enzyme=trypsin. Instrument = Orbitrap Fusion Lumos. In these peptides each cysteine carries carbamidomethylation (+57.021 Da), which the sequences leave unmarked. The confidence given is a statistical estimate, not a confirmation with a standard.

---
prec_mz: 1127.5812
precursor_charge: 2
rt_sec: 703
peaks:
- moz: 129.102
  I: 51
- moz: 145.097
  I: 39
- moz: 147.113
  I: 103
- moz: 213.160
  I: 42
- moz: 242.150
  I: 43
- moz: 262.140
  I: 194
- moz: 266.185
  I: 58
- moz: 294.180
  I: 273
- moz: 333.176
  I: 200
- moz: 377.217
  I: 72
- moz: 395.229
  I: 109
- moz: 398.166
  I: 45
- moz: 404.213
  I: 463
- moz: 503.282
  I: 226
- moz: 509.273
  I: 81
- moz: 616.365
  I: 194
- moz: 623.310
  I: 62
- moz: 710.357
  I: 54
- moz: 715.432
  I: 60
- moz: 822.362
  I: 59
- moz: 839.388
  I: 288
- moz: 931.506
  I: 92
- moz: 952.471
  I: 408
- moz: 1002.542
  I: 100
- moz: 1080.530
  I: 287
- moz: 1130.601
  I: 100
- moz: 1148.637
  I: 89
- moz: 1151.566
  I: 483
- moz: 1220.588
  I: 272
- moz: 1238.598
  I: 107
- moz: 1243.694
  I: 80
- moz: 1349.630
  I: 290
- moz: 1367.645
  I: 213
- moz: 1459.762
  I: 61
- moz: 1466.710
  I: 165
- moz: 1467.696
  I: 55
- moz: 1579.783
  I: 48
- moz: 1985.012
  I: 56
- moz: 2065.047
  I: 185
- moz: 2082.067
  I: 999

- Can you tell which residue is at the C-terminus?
  Lysine, written K.

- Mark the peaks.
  {"y1-H2O": 129.102, "a2": 145.097, "y1": 147.113, "int(VL)": 213.160, "a3": 242.150, "y2": 262.140, "int(PPV)": 294.180, "y3": 333.176, "int(PPVT)": 395.229, "y4": 404.213, "y5": 503.282, "int(PPVTN)": 509.273, "y6": 616.365, "int(PPVTNN)": 623.310, "y7": 715.432, "y9": 931.506, "y10": 1002.542, "y11": 1130.601, "y12": 1243.694, "y14": 1459.762, "y19": 1985.012, "y20-NH3": 2065.047, "y20": 2082.067}

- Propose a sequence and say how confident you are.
  TAPPVTNNSEIQASEVLVAADK
Est. probability: 99%

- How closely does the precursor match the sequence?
  Against the calculated m/z of 1127.5817, the error is -0.4 ppm.

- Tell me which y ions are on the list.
  y1, y2, y3, y4, y5, y6, y7, y9, y10, y11, y12, y14, y19 and y20.

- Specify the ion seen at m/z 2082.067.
  m/z 2082.067 is labelled y20, which refers to the last 20 residues (PPVTNNSEIQASEVLVAADK), charge 1+.